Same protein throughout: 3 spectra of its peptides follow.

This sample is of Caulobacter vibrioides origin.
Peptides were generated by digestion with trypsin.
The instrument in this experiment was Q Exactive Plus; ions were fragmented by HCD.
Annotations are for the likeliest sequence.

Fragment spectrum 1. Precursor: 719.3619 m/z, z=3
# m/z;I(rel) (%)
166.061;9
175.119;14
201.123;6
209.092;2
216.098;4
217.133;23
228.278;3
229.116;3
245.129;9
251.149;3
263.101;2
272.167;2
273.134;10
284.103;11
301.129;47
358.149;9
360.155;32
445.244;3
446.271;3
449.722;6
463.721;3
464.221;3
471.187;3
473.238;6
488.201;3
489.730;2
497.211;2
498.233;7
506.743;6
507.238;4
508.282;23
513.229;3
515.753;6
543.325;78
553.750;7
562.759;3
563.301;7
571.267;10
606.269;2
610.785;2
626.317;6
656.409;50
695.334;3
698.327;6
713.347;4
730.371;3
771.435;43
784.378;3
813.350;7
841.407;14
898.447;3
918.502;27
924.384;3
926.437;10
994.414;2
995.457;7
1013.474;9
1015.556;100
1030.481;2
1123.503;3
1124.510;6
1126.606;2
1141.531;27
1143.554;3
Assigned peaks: {"y1 +R": 175.12, "y4 +TAV": 446.27, "y5 +P": 543.33, "y5^2": 272.17, "y6 +L": 656.41, "y7 +D": 771.44, "y8 +F": 918.50, "y9 +P": 1015.56, "y9^2": 508.28, "b2 +YH": 301.13, "b3 +G": 358.15, "b6 +PKD": 698.33, "b7 +D": 813.35, "b8 +L": 926.44, "b8^2": 463.72, "b9 +S": 1013.47, "b9^2": 507.24, "b10 +Q": 1141.53, "b10^2": 571.27, "y10-H2O^2": 563.30, "b9-H2O": 995.46, "b9-H2O^2": 498.23, "b10-NH3": 1124.51, "b10-NH3^2": 562.76, "b11-H2O^2": 610.79, "a2": 273.13, "a8": 898.45, "internal-LS": 201.12, "internal-SQ": 216.10, "internal-PF-CO": 217.13, "internal-DL": 229.12, "internal-PF": 245.13, "internal-FD": 263.10, "internal-PFD": 360.16, "internal-PFDL": 473.24, "b8^2 iso1": 464.22}
Proposed peptides: {"YHGPKDDLSQPFDLPTAVR": "very high, 99%"}

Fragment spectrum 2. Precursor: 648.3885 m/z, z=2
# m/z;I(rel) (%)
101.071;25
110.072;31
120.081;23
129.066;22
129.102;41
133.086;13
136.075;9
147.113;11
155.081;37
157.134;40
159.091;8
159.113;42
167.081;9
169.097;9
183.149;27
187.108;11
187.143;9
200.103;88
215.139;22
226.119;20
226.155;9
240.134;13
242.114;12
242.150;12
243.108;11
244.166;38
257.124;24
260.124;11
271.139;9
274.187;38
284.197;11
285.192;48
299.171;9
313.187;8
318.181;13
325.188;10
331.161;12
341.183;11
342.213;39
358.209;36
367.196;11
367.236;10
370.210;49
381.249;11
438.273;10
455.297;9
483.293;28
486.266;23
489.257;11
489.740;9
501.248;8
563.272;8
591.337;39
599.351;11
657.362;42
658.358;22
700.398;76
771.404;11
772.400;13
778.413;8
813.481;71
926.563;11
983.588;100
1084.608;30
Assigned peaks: {"y1 +K": 147.11, "y2 +P": 244.17, "y3 +N": 358.21, "y4 +Q": 486.27, "y5 +I": 599.35, "y6 +T": 700.40, "y7 +I": 813.48, "y8 +L": 926.56, "y9 +G": 983.59, "b2 +AG": 129.07, "b3 +A": 200.10, "b4 +I": 313.19, "b5 +G": 370.21, "b6 +L": 483.29, "y1-H2O": 129.10, "y2-H2O": 226.16, "y3-NH3": 341.18, "a2": 101.07, "a4": 285.19, "a5": 342.21, "a6": 455.30, "internal-IT-CO": 187.14, "internal-IT": 215.14, "internal-IQ": 242.15, "internal-QN": 243.11, "internal-IGL": 284.20, "internal-GAIG": 299.17}
Proposed peptides: {"AGAIGLITIQNPK": "very high, 99%"}

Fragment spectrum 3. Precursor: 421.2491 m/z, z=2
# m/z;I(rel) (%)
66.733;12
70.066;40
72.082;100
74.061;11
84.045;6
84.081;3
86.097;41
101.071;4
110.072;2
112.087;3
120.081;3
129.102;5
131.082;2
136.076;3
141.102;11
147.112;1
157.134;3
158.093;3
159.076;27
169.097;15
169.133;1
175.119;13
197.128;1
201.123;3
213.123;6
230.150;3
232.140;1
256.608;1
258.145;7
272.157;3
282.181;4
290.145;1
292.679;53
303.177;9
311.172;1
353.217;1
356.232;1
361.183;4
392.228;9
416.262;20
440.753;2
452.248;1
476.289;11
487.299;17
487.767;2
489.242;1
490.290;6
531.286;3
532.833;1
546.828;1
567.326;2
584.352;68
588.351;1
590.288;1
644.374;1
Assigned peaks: {"y1 +R": 175.12, "y2 +G": 232.14, "y3 +A": 303.18, "y4 +L": 416.26, "y5 +A": 487.30, "y6 +P": 584.35, "y6^2": 292.68, "b2 +TG": 159.08, "b3 +V": 258.15, "y1-NH3": 158.09, "y6-NH3": 567.33, "a1": 74.06, "a2": 131.08, "a3": 230.15, "internal-PA-CO": 141.10, "internal-PA": 169.10, "internal-VP-CO": 169.13, "internal-VP": 197.13, "internal-PAL": 282.18, "internal-PALA": 353.22, "imm(P)": 70.07, "imm(V)": 72.08, "imm(L/I)": 86.10, "imm(R-NH3)": 112.09}
Proposed peptides: {"TGVPALAGR": "very high, 99%"}

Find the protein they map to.
M28-family zinc peptidase (CCNA_02662, A0A0H3CB63).

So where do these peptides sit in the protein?
AGAIGLITIQNPK (189-201), TGVPALAGR (453-461), YHGPKDDLSQPFDLPTAVR (482-500).

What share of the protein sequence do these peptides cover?
Residue count: 41 covered of 534 total (8%).